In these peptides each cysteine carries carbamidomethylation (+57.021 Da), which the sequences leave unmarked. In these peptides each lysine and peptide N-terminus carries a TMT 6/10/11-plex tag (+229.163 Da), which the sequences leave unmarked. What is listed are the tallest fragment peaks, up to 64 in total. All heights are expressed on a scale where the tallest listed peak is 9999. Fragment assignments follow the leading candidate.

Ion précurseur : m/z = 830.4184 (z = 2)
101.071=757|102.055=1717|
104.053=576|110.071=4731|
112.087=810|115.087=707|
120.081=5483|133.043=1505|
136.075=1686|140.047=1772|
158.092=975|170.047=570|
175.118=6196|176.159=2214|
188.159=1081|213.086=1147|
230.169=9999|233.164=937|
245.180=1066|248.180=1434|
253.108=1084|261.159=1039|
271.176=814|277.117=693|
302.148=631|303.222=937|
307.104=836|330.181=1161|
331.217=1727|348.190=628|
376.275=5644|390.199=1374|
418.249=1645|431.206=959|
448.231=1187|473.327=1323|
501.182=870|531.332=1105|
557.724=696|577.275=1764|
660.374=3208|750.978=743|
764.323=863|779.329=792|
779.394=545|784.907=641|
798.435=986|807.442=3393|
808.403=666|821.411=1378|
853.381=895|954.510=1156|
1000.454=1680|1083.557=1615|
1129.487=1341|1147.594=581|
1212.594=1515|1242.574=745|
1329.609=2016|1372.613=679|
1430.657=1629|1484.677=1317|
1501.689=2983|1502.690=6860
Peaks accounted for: y1+ +R = 175.118, y3+ +CL = 448.231, y4+ +E = 577.275, y6+ +FE = 853.381, y7+ +F = 1000.454, y8+ +E = 1129.487, y9+ +L = 1242.574, y10+ +S = 1329.609, b1+ +T = 331.217, b2+ +S = 418.249, b3+ +L = 531.332, b4+ +E = 660.374, b5+ +F = 807.442, b6+ +F = 954.510, b7+ +E = 1083.557, b8+ +E = 1212.594, b9+ +C = 1372.613, y1-NH3+ = 158.092, y2-NH3+ = 271.176, y3-NH3+ = 431.206, a1+ = 303.222, precursor-H2O++ = 821.411, int(LEF) = 390.199, Imm-E = 102.055, Imm-R-NH3 = 112.087, Imm-F = 120.081, Imm-C(cam) = 133.043, tag ion = 230.169
Match: TSLEFFEECLR 99%
Chemical formula: C71[13C]4H115N16[15N]O23S | Theoretical neutral mass: 1658.8177 Da | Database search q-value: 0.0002 | Species: Nematostella vectensis | Order not shown by the fragments: none

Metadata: The sample originates from Nematostella vectensis. The peptides come from proteins digested with trypsin. The mass spectrometer was Q Exactive.